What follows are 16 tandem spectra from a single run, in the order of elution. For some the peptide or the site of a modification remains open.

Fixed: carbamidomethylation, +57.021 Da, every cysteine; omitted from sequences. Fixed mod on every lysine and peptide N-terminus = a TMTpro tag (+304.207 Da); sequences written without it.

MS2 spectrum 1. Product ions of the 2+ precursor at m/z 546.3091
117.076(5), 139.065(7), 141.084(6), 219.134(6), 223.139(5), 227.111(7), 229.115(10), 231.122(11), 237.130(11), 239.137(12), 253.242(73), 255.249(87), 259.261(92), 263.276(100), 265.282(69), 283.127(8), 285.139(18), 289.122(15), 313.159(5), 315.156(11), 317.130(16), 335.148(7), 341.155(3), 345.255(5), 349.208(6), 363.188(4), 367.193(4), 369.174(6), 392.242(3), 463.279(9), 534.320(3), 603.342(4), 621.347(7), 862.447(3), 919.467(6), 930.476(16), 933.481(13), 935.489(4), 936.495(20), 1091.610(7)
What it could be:
1. SAASLNS(-18.01)R, probability 0.40
Peak labels:
  392.242 b1
  463.279 b2
  534.320 b3
  621.347 b4
  227.111 y2-NH3
  341.155 y3-NH3
  603.342 b4-H2O
  1091.610 p

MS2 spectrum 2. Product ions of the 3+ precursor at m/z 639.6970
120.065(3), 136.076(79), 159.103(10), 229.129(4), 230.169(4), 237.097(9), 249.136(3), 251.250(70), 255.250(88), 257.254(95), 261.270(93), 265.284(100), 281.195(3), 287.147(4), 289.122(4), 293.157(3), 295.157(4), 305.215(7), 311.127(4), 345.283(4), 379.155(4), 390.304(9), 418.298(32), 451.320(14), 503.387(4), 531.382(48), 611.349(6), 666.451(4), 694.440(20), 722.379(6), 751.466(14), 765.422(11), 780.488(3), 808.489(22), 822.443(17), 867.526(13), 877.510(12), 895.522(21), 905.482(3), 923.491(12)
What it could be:
1. IIYGGSVTGAT(-18.01)CK, probability 0.85
Elemental formula: C73[13C]14H143N17[15N]4O24S | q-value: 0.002 | Order not shown by the fragments: A10-T11
Peak labels:
  451.320 y1
  611.349 y2
  765.422 y4
  822.443 y5
  923.491 y6
  418.298 b1
  531.382 b2
  694.440 b3
  751.466 b4
  808.489 b5
  895.522 b6
  905.482 y6-H2O
  877.510 b6-H2O
  390.304 a1
  503.387 a2
  666.451 a3
  780.488 a5
  867.526 a6
  136.076 immonium Y
  305.215 tag ion

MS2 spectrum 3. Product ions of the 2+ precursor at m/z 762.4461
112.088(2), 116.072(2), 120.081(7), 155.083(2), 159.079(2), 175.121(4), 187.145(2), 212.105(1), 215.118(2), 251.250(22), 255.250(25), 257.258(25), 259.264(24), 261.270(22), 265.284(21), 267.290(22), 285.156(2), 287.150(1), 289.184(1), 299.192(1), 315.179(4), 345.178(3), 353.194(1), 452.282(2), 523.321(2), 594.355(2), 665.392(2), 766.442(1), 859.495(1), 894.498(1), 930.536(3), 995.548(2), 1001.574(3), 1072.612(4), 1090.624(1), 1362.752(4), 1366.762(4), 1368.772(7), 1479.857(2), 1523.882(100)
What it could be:
1. FAAATGATLIAGR, probability 0.40
Peak labels:
  175.121 y1
  859.495 y9
  930.536 y10
  1001.574 y11
  1072.612 y12
  452.282 b1
  523.321 b2
  594.355 b3
  665.392 b4
  766.442 b5
  894.498 b7
  995.548 b8
  1090.624 b9-H2O
  1523.882 p
  112.088 immonium R-NH3
  120.081 immonium F

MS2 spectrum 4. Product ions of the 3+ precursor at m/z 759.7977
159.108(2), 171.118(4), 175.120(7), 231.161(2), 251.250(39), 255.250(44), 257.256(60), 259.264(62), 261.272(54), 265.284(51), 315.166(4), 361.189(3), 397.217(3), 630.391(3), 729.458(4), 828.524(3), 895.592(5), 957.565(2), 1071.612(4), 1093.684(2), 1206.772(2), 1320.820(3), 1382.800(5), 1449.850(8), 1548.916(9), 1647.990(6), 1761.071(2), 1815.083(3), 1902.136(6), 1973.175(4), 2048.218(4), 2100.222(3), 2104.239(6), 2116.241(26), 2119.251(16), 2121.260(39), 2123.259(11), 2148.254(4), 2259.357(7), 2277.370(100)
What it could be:
1. ASKPTLNEVVIVSGVR, probability 0.90
Elemental formula: C89[13C]14H179N23[15N]4O29 | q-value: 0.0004 | Termini: one end was not made by the enzyme | Order not shown by the fragments: P4-T5, V12-V15
Peak labels:
  175.120 y1
  630.391 y6
  729.458 y7
  828.524 y8
  957.565 y9
  1071.612 y10
  1382.800 y13
  1815.083 y14
  1902.136 y15
  895.592 b3
  1093.684 b5
  1206.772 b6
  1320.820 b7
  1449.850 b8
  1548.916 b9
  1647.990 b10
  1761.071 b11
  2277.370 p

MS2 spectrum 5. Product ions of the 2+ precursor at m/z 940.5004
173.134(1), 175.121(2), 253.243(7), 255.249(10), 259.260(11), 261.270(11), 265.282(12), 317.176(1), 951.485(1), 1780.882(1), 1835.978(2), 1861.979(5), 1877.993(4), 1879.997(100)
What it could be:
1. SNGTWTPFNPVTVR, probability 0.60
Peak labels:
  175.121 y1
  951.485 b6
  1879.997 p

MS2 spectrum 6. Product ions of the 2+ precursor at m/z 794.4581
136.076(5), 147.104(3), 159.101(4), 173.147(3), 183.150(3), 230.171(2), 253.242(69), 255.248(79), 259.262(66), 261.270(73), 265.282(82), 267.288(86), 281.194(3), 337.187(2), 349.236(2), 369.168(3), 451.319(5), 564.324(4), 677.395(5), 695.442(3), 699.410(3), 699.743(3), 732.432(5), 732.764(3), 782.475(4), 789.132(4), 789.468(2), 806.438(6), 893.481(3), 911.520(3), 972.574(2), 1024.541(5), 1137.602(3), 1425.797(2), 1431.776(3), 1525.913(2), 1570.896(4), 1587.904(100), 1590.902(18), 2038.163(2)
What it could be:
1. QMLESMIK, probability 0.75
Peak labels:
  451.319 y1
  695.442 y3
  782.475 y4
  911.520 y5
  677.395 b3
  806.438 b4
  893.481 b5
  1137.602 b7
  1587.904 p

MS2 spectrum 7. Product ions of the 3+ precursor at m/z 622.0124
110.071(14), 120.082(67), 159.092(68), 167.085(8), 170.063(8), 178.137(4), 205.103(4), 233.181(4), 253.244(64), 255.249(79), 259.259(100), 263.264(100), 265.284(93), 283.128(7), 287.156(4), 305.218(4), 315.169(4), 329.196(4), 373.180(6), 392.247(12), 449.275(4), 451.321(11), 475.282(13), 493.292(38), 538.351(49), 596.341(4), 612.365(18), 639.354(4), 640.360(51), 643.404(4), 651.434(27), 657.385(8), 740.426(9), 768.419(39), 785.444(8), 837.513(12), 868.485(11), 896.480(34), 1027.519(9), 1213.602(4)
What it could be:
1. STFQQMWISK, probability 0.99
Elemental formula: C73[13C]14H136N16[15N]4O22S | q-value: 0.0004 | Termini: one end was not made by the enzyme | Order not shown by the fragments: none
Peak labels:
  451.321 y1
  538.351 y2
  651.434 y3
  837.513 y4
  392.247 b1
  493.292 b2
  640.360 b3
  768.419 b4
  896.480 b5
  1027.519 b6
  1213.602 b7
  475.282 b2-H2O
  612.365 a3
  740.426 a4
  868.485 a5
  120.082 immonium F
  159.092 immonium W

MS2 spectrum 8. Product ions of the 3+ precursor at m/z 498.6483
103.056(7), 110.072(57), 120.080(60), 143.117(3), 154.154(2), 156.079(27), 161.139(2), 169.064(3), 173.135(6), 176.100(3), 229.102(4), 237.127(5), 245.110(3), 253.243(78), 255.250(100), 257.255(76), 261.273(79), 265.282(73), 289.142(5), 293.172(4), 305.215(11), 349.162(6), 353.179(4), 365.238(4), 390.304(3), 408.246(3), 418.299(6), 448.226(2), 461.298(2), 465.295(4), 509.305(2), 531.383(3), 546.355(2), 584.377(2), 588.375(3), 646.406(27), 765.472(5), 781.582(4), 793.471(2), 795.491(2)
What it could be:
1. LLDFIKH, probability 0.80
Peak labels:
  156.079 y1
  588.375 y2
  418.299 b1
  531.383 b2
  646.406 b3
  793.471 b4
  390.304 a1
  110.072 immonium H
  120.080 immonium F
  305.215 tag ion

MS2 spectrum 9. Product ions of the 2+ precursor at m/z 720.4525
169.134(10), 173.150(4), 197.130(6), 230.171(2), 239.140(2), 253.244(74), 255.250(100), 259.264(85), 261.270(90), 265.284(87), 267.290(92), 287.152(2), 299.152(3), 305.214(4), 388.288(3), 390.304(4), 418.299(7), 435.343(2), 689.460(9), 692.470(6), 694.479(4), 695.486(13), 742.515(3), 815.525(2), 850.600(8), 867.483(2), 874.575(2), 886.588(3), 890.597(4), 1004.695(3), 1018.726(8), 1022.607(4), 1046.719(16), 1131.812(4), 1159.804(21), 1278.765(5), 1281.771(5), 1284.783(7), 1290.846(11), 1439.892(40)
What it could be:
1. IKPVLMM, probability 0.75
Peak labels:
  1022.607 y6
  418.299 b1
  850.600 b2
  1046.719 b4
  1159.804 b5
  1290.846 b6
  390.304 a1
  1018.726 a4
  1131.812 a5
  1439.892 p
  305.214 tag ion

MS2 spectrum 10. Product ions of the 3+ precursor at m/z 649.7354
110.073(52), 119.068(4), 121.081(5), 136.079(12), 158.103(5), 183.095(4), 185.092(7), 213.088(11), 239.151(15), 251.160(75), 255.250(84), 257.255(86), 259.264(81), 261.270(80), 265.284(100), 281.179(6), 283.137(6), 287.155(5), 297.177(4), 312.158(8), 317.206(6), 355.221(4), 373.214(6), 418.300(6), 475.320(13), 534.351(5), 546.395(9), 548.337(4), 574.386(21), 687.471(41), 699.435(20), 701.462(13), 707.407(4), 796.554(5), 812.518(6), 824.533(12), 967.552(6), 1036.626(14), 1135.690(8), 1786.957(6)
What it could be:
1. LGVLHPDVITKF, probability 0.99
Elemental formula: C80[13C]14H153N17[15N]4O22 | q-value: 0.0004 | Termini: one end was not made by the enzyme | Order not shown by the fragments: P6-D7, T10-F12
Peak labels:
  699.435 y3
  812.518 y4
  418.300 b1
  475.320 b2
  574.386 b3
  687.471 b4
  824.533 b5
  1036.626 b7
  1135.690 b8
  546.395 a3
  312.158 internal PDV
  110.073 immonium H

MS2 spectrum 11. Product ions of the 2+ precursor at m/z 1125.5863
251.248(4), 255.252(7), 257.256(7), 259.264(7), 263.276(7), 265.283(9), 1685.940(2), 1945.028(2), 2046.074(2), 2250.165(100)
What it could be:
1. SLVLQRPQTWGDCVTW, probability 0.60
Peak labels:
  1685.940 b12
  1945.028 b14
  2046.074 b15
  2250.165 p

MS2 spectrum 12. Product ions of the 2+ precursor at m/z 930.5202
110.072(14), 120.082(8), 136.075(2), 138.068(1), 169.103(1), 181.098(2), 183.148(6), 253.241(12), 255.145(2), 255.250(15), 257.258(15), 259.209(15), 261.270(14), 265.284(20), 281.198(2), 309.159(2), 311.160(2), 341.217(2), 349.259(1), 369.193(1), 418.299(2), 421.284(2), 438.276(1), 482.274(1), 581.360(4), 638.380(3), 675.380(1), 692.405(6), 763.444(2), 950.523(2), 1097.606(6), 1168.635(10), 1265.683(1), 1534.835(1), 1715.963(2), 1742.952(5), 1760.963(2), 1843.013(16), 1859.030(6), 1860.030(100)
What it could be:
1. LYGPTNFAPIINHV, probability 0.99
Elemental formula: C82[13C]7H135N19[15N]2O22 | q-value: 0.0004 | Termini: one end was not made by the enzyme | Order not shown by the fragments: P4-N6
Peak labels:
  255.145 y2
  369.193 y3
  482.274 y4
  692.405 y6
  763.444 y7
  418.299 b1
  581.360 b2
  638.380 b3
  950.523 b6
  1097.606 b7
  1168.635 b8
  1265.683 b9
  1742.952 b13
  675.380 y6-NH3
  1860.030 p
  341.217 internal IIN
  110.072 immonium H
  120.082 immonium F
  136.075 immonium Y

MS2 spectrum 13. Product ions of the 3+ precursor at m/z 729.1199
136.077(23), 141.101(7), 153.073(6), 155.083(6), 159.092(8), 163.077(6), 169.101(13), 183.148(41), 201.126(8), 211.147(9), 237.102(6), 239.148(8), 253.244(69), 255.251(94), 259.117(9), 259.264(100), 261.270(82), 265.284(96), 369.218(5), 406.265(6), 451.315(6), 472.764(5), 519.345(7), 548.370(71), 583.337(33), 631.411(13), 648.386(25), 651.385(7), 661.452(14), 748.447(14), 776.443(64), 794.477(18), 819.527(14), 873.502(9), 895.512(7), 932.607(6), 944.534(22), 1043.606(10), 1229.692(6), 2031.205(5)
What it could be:
1. TLEQPAVPILSALPK, probability 0.99
Elemental formula: C89[13C]14H175N19[15N]4O27 | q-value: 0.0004 | Termini: one end was not made by the enzyme | Order not shown by the fragments: P8-I9, S11-A12
Peak labels:
  451.315 y1
  548.370 y2
  661.452 y3
  819.527 y5
  932.607 y6
  406.265 b1
  519.345 b2
  648.386 b3
  776.443 b4
  873.502 b5
  944.534 b6
  1043.606 b7
  748.447 a4

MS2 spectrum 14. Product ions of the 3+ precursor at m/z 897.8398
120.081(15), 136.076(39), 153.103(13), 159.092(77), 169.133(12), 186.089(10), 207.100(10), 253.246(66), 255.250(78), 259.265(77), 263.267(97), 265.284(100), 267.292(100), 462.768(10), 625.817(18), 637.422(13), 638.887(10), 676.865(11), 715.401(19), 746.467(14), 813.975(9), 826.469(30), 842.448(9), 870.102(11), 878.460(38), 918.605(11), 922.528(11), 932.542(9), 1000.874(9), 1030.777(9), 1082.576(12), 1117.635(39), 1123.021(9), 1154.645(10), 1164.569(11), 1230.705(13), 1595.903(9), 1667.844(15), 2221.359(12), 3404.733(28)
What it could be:
1. NLLTWQGLIVPDNPPYDK, probability 0.60
Peak labels:
  826.469 y4
  746.467 b4
  932.542 b5
  1117.635 b7
  1230.705 b8
  136.076 immonium Y
  159.092 immonium W

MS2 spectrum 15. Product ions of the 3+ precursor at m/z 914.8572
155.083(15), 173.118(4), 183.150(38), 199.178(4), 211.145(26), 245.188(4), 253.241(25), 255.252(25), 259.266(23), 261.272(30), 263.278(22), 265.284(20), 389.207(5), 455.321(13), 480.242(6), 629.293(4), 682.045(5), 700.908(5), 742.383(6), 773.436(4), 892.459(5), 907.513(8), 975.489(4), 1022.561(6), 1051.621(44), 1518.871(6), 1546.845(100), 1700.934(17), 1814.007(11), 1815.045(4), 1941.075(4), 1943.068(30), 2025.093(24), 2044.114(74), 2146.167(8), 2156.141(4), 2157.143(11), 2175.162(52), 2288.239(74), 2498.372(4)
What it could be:
1. CGPKPPPGFPGLETMLPLLL, probability 0.90
Elemental formula: C116[13C]14H210N24[15N]4O31S2 | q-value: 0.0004 | Termini: one end was not made by the enzyme | Order not shown by the fragments: C1-K4, P5-G11, P17-L18
Peak labels:
  245.188 y2
  455.321 y4
  1051.621 b4
  1700.934 b11
  1814.007 b12
  907.513 b12²⁺
  1943.068 b13
  2044.114 b14
  1022.561 b14²⁺
  2175.162 b15
  2288.239 b16
  2498.372 b18
  2157.143 b15-H2O
  155.083 internal GP
  183.150 internal LP-CO
  211.145 internal LP
  629.293 internal PGLETM

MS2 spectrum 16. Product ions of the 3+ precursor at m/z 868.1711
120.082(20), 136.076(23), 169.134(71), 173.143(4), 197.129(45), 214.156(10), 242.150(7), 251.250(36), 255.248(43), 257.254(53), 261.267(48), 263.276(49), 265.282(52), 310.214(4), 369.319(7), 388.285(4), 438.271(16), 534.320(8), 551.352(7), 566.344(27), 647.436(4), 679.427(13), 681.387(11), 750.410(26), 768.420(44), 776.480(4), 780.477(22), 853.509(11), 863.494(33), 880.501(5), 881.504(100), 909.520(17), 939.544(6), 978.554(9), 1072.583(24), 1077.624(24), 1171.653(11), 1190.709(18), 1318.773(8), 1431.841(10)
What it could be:
1. TGAFSIPVIQIVYETLKD, probability 0.99
Elemental formula: C109[13C]14H198N22[15N]4O34 | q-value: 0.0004 | Termini: one end was not made by the enzyme | Order not shown by the fragments: T1-A3, K17-D18
Peak labels:
  566.344 y2
  679.427 y3
  780.477 y4
  909.520 y5
  1072.583 y6
  1171.653 y7
  534.320 b3
  681.387 b4
  768.420 b5
  881.504 b6
  978.554 b7
  1077.624 b8
  1190.709 b9
  1318.773 b10
  1431.841 b11
  750.410 b5-H2O
  863.494 b6-H2O
  853.509 a6
  169.134 internal PV-CO
  197.129 internal PV
  214.156 internal IQ-CO
  242.150 internal IQ
  310.214 internal IPV
  438.271 internal PVIQ
  551.352 internal PVIQI
  647.436 internal TLK
  776.480 internal ETLK
  120.082 immonium F
  136.076 immonium Y

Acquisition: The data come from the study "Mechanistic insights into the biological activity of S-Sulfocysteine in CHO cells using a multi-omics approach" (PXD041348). The material is from Cricetulus griseus. Recorded for this sample: run type: fraction series; strain: CHO-K1 GS; material: cells; extract: tryptic peptides, high pH reversed-phase fraction; fraction: fraction 4. Protease used: trypsin. Analysis was carried out on timsTOF Pro.